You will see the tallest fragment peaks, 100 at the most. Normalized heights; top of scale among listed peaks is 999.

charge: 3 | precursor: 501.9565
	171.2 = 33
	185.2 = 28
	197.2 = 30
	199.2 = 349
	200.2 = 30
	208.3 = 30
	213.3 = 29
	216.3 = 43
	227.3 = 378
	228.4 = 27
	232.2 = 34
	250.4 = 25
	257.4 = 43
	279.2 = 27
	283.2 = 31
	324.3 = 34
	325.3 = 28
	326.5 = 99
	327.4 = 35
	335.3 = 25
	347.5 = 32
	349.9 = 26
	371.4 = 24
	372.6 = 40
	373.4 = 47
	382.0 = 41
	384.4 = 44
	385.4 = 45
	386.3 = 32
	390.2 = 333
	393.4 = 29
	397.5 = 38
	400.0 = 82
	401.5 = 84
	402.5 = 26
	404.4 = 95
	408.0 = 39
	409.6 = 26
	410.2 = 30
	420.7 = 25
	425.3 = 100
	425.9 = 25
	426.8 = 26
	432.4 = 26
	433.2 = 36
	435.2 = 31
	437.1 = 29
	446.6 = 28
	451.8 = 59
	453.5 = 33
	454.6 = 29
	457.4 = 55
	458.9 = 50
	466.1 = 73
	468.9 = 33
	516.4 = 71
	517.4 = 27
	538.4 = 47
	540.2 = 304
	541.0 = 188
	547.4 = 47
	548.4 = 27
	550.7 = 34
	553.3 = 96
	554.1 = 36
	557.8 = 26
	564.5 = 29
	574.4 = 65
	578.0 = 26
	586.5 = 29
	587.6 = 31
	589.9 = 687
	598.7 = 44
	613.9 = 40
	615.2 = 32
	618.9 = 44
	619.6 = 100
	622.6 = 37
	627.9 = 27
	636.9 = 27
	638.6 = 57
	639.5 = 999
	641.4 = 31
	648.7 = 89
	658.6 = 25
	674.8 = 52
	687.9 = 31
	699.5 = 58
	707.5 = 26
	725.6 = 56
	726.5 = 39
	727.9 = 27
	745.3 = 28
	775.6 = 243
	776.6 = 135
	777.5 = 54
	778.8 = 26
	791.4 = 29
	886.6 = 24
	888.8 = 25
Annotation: {"a2": 199.2, "b2": 227.3, "y2": 232.2, "b3": 326.5, "y4": 404.4, "b4": 425.3, "y10 2+": 540.2, "y11 2+": 589.9, "y12 2+": 639.5}
Candidate peptides:
- LLVVSSKPYLGDGR [0.98]
Mods: none | Monoisotopic mass: 1502.8457 Da | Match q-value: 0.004 | Observed mass: 1502.848 Da | Order not shown by the fragments: S5-L10, G11-D12, G13-R14

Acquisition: The sample was taken from Sus scrofa domesticus. Experimental condition: strain: Pietrain; material: epididymal spermatozoa; health: mature fertile; fraction: gel band 19; extract: SDS extraction, SDS-PAGE in-gel tryptic digest. Digestion protease: trypsin. Instrument: LTQ Orbitrap Velos, CID. The fragment scans are low resolution (about ±0.5 m/z).